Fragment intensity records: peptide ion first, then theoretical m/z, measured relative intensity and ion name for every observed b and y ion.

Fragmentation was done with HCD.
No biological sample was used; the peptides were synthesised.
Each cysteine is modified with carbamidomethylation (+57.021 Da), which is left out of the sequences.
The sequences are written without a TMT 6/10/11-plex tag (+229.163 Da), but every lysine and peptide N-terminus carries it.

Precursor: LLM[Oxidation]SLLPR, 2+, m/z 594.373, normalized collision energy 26
175.119 43 y1
272.172 37 y2
343.254 55 b1
385.256 10 y3
456.338 21 b2
690.406 14 b4
732.407 15 y6
803.490 33 b5
845.491 54 y7
916.574 100 b6

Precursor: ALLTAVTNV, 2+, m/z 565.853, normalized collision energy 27
118.086 2 y1
232.129 41 y2
333.177 34 y3
414.291 3 b2
432.245 2 y4
527.375 10 b3
628.423 20 b4
699.460 100 b5
798.529 83 b6
899.576 38 b7
1013.619 4 b8

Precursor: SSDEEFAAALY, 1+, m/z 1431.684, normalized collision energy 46
317.202 20 b1
404.234 10 b2
519.261 100 b3
648.304 42 b4
777.346 41 b5
924.415 9 b6
995.452 3 b7

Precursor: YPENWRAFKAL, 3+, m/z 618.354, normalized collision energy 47
132.102 4 y1
203.139 2 y2
393.234 100 b1
490.286 6 b2
538.280 5 b6²⁺
560.397 21 y3
560.845 3 y7²⁺
617.867 3 y8²⁺
619.329 27 b3
707.465 15 y4
730.914 12 y10²⁺
733.372 30 b4
778.502 20 y5
919.451 7 b5
1460.821 2 y10